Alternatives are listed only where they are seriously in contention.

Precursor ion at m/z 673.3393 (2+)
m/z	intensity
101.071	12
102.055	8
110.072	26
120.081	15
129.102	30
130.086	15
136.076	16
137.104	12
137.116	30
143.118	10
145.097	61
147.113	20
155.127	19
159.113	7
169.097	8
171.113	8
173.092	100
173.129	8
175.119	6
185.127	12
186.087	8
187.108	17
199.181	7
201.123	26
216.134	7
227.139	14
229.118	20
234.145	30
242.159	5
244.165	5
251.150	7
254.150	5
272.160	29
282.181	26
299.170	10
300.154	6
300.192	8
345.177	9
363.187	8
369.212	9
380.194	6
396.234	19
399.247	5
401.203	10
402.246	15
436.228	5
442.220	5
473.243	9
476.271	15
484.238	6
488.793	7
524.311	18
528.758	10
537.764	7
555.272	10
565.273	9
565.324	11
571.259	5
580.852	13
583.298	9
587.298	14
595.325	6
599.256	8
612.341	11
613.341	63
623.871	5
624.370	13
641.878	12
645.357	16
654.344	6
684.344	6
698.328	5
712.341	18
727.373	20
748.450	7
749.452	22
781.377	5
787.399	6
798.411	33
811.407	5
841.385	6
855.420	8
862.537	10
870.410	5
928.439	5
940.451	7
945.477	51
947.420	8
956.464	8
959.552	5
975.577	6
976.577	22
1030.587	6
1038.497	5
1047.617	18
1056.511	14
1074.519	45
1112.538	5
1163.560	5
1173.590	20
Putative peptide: TAVEFANHLESK (99%)
Calculated monoisotopic mass: 1344.6674 Da
Mass error: -2.5 ppm
Matched intensity: 52%
Backbone bonds with an ion: 9 of 11
Protein's organism: Homo sapiens
Fragment matches: y1 +K at 147.11 | y2 +S at 234.15 | y3 +E at 363.19 | y4 +L at 476.27 | y6 +NH at 727.37 | y7 +A at 798.41 | y8 +F at 945.48 | y8²⁺ at 473.24 | y9 +E at 1074.52 | y9²⁺ at 537.76 | y10 +V at 1173.59 | y10²⁺ at 587.30 | b2 +TA at 173.09 | b3 +V at 272.16 | b4 +E at 401.20 | b8 at 870.41 | b10 +LE at 1112.54 | y1-H2O at 129.10 | y1-NH3 at 130.09 | y2-H2O at 216.13 | y3-H2O at 345.18 | y5-H2O at 595.33 | y7-NH3 at 781.38 | y9-H2O at 1056.51 | y9-H2O²⁺ at 528.76 | b3-H2O at 254.15 | a2 at 145.10 | a3 at 244.17 | internal-AV-CO at 143.12 | internal-AV at 171.11 | internal-AN at 186.09 | internal-VE-CO at 201.12 | internal-VE at 229.12 | internal-HL at 251.15 | internal-AVE at 300.15 | internal-HLE at 380.19 | internal-ANHL at 436.23 | immonium E at 102.06 | immonium H at 110.07 | immonium F at 120.08

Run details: The biological source of the sample is Homo sapiens. Sample details: strain: HEK293; material: cells; extract: total proteome; method: SILAC labelling; fraction: 03. The peptides come from proteins digested with trypsin. Fragmentation was carried out by HCD.